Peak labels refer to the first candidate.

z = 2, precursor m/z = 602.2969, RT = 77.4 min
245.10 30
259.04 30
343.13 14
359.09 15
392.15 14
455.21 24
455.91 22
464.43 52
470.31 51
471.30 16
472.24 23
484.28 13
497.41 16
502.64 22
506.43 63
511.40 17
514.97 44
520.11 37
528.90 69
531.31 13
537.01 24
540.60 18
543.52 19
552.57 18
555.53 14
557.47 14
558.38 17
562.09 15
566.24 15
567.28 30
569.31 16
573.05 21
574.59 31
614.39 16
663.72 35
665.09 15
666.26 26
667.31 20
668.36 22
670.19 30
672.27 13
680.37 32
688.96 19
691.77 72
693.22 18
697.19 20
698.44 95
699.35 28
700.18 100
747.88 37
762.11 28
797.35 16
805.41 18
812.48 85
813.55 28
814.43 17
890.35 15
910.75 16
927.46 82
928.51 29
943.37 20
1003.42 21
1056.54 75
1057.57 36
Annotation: 392.15 y3+ +DEE | 890.35 y7+ | 1003.42 y8+ +L | 470.31 b4+ | 698.44 b6+ +DL | 812.48 b7+ +N | 927.46 b8+ +D | 464.43 b8++ | 1056.54 b9+ +E | 528.90 b9++ | 680.37 b6-H2O+ | 471.30 b4+ isotope | 699.35 b6+ isotope | 813.55 b7+ isotope | 928.51 b8+ isotope | 1057.57 b9+ isotope
Leading candidate: LSLRDLNDEE, probability 99%
Elemental formula: C49H82N14O21
Monoisotopic mass: 1202.5779 Da
Explained intensity: 38%
Cleavages seen: 7 of 9
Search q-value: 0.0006
Taxon: Schizosaccharomyces pombe
Precursor neutral mass: 1202.579 Da
Order not shown by the fragments: L1-S2, D5-L6

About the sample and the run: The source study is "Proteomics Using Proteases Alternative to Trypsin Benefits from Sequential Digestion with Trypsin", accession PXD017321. The sample is from Schizosaccharomyces pombe OY26. The sample: strain: oy26; material: whole cell lysate; extract: in-gel digest with GluC. Proteolysis was carried out with Glu-C. The peptide ions were fragmented by CID; the mass spectrometer was LTQ Orbitrap Elite. Fragments were measured at unit resolution, so match them within 0.5 m/z.